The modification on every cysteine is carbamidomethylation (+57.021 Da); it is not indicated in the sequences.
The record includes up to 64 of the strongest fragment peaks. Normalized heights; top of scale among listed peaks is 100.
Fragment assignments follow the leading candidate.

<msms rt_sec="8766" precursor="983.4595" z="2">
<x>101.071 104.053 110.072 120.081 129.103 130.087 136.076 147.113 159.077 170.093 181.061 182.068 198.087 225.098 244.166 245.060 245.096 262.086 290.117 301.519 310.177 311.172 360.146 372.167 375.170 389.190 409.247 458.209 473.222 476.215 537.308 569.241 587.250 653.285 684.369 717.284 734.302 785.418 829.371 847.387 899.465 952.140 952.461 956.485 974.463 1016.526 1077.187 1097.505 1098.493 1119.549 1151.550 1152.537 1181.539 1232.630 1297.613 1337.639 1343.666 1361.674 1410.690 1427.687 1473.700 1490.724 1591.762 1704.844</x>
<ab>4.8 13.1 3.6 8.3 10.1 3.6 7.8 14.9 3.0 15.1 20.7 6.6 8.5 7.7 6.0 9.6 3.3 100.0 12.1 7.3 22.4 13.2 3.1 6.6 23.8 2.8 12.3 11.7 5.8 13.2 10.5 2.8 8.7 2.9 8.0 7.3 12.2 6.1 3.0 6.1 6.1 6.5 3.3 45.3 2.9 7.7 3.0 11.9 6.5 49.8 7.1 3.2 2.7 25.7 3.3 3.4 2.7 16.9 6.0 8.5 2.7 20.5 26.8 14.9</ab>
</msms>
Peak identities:
147.113,y1
310.177,y2
409.247,y3
537.308,y4
684.369,y5
785.418,y6
899.465,y7
956.485,y8
1119.549,y9
1232.630,y10
1361.674,y11
1490.724,y12
1591.762,y13
1704.844,y14
262.086,b2
375.170,b3
476.215,b4
734.302,b6
847.387,b7
129.103,y1-H2O
130.087,y1-NH3
1343.666,y11-H2O
1473.700,y12-NH3
198.087,b2-CH4SO
245.060,b2-NH3
311.172,b3-CH4SO
458.209,b4-H2O
587.250,b5-H2O
717.284,b6-NH3
829.371,b7-H2O
974.463,parent-H2O 2+
473.222,int. LTEE
101.071,immonium Q
104.053,immonium M
120.081,immonium F
136.076,immonium Y
Interpretation: NM[+15.9949]LTEELYGNTFQVYK (strong, 90%)
Error: -7.4 ppm; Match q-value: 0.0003; Observed mass: 1964.904 Da

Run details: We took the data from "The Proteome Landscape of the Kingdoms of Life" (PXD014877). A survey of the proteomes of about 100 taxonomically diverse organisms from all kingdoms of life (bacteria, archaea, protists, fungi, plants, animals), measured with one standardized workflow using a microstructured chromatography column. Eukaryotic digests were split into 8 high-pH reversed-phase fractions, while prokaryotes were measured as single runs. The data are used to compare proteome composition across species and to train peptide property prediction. The sample: organism: Gallus gallus; fraction: high-pH fraction 7. The peptides come from proteins digested with trypsin. MS instrument: Q Exactive | fragmentation: HCD.